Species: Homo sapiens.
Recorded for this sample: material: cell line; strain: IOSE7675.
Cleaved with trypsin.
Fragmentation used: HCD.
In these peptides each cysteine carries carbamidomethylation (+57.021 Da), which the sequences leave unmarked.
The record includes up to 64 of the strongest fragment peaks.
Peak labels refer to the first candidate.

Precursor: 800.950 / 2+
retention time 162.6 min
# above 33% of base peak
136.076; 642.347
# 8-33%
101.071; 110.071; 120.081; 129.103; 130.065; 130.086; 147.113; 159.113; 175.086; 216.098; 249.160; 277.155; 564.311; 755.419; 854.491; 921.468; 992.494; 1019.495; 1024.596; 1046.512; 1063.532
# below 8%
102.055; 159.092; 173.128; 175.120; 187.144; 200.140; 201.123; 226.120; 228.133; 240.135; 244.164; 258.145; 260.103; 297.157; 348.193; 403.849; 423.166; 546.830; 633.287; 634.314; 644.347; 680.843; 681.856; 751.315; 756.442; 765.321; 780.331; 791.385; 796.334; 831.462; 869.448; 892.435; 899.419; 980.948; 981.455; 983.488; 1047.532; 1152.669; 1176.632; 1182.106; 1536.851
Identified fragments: y1 +K (147.113), y6 (642.347), y7 +I (755.419), y8 +V (854.491), y10 +GI (1024.596), y11 +Q (1152.669), b2 +YL (277.155), b3 +A (348.193), b6 +TQG (634.314), y1-H2O (129.103), y1-NH3 (130.086), y2-H2O (258.145), a2 (249.160), imm(Q) (101.071), imm(E) (102.055), imm(Y) (136.076)
ID: YLATQGIVIPPATEK
Estimated probability: 99%
Formula: C74H121N17O22 | Matched intensity: 51% | Bond coverage: 9 of 14 | Protein match: Uncharacterized protein C3orf38 (C3orf38, Q5JPI3) | Location: 74-88 | Taxon: Homo sapiens | Observed mass: 1599.885 Da